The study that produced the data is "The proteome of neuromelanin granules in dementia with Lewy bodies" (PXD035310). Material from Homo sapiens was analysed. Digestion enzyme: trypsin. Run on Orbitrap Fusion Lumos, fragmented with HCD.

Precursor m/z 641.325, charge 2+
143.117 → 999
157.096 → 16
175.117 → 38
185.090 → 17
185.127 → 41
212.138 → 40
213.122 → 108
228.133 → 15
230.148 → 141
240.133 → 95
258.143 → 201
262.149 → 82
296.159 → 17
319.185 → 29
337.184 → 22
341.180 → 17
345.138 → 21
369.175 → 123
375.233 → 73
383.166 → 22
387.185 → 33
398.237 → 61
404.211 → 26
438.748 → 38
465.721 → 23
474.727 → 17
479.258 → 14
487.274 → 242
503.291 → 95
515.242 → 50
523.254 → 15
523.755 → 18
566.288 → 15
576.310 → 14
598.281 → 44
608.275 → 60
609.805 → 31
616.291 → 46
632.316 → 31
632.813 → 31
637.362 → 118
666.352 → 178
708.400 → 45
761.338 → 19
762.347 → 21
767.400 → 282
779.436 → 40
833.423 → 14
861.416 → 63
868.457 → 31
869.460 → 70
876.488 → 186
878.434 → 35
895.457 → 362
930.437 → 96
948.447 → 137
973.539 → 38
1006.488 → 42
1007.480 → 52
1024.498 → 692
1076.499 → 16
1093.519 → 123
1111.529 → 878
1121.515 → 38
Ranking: {"[Carbamidomethyl]-ISEQTYQLSR": "80%"}
Measured neutral mass: 1280.635 Da
Ions assigned: 143.117 (a1) | 175.117 (y1) | 230.148 (a2) | 240.133 (b2-H2O) | 258.143 (b2) | 262.149 (y2) | 345.138 (int. SEQ) | 369.175 (b3-H2O) | 375.233 (y3) | 387.185 (b3) | 503.291 (y4) | 515.242 (b4) | 598.281 (b5-H2O) | 616.291 (b5) | 632.316 (p-H2O²⁺) | 632.813 (p-NH3²⁺) | 666.352 (y5) | 761.338 (b6-H2O) | 767.400 (y6) | 878.434 (y7-NH3) | 895.457 (y7) | 1006.488 (y8-H2O) | 1007.480 (y8-NH3) | 1024.498 (y8) | 1093.519 (y9-H2O) | 1111.529 (y9)